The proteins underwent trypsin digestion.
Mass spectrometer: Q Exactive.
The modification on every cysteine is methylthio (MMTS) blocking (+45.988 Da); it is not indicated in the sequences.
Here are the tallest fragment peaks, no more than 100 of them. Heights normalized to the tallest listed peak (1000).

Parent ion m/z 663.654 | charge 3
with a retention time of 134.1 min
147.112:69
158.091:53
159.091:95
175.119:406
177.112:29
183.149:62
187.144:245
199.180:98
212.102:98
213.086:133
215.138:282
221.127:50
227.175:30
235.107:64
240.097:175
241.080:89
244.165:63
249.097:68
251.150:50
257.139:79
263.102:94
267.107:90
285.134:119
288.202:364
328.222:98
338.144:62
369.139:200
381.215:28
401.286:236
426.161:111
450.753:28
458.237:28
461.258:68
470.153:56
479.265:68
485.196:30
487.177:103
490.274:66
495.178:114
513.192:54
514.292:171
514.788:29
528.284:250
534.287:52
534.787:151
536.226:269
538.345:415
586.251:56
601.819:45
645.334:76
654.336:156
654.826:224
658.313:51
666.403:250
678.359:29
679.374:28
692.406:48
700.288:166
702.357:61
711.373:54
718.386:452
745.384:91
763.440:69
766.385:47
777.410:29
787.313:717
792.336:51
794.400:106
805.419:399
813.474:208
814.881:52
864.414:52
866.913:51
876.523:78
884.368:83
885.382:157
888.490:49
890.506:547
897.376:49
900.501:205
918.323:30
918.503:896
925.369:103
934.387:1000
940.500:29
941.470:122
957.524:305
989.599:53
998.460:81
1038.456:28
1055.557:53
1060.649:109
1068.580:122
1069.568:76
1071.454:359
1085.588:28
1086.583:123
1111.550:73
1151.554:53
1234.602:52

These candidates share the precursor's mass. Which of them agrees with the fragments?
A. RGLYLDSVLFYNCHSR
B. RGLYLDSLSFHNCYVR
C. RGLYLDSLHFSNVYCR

Option C. How many b and y ions does each candidate match? 5 for A, 11 for B and 17 for C.

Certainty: high, 99%
Assigned peaks:
m/z 175.12: y1+ +R
m/z 487.18: y3+ +YC
m/z 586.25: y4+ +V
m/z 700.29: y5+ +N
m/z 787.31: y6+ +S
m/z 934.39: y7+ +F
m/z 1071.45: y8+ +H
m/z 536.23: y8++
m/z 490.27: b4+
m/z 718.39: b6+ +LD
m/z 805.42: b7+ +S
m/z 918.50: b8+ +L
m/z 1055.56: b9+ +H
m/z 528.28: b9++
m/z 601.82: b10++ +F
m/z 645.33: b11++ +S
m/z 702.36: b12++ +N
m/z 158.09: y1-NH3+
m/z 470.15: y3-NH3+
m/z 900.50: b8-H2O+
m/z 450.75: b8-H2O++
m/z 890.51: a8+
m/z 235.11: int(FS)
m/z 251.15: int(LH)
m/z 257.14: int(HF-CO)
m/z 285.13: int(HF)